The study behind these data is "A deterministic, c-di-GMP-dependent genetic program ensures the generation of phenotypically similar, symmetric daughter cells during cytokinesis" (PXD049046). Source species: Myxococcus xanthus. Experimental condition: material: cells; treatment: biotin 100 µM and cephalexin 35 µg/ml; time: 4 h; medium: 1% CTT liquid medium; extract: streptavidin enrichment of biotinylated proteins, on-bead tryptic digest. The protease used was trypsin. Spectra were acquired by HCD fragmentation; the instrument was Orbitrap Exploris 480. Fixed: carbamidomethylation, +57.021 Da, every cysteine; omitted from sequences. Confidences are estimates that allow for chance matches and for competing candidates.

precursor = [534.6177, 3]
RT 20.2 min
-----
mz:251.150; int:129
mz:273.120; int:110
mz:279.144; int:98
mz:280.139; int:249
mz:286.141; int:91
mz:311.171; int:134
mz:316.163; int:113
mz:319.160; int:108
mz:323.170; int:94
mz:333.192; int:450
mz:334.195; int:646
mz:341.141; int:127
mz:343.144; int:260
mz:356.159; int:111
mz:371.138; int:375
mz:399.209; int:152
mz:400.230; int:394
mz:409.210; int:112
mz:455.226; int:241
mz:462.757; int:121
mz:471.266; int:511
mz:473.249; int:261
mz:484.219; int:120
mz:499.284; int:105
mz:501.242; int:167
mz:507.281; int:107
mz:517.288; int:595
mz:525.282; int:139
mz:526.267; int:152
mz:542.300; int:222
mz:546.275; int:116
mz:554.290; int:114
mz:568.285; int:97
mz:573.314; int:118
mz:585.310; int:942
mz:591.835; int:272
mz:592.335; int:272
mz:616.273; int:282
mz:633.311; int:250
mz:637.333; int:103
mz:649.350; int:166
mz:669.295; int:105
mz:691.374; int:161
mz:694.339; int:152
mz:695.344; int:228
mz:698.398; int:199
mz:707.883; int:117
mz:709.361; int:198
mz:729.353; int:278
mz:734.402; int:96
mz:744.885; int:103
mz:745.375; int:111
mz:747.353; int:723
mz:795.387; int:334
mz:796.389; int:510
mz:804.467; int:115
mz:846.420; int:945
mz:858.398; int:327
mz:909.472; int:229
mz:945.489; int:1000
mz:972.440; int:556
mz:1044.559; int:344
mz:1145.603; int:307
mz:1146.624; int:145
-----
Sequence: LAGSGATVVVNSFHSR [high, 99%]
PTMs: none; Formula: C69H112N22O22; Calculated mass: 1600.8322 Da; Precursor mass error: -0.6 ppm; Matched intensity: 29%; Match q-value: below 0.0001; Source protein: Oxidoreductase, short chain dehydrogenase/reductase family (MXAN_3461, Q1D6R5); Residues: 241-256; Species: Myxococcus xanthus
Fragment matches:
mz,ion
399.209,y3
546.275,y4
633.311,y5
747.353,y6
846.420,y7
945.489,y8
473.249,y8++
1044.559,y9
1145.603,y10
637.333,y12++
709.361,y14++
744.885,y15++
311.171,b4-H2O
273.120,AGSG internal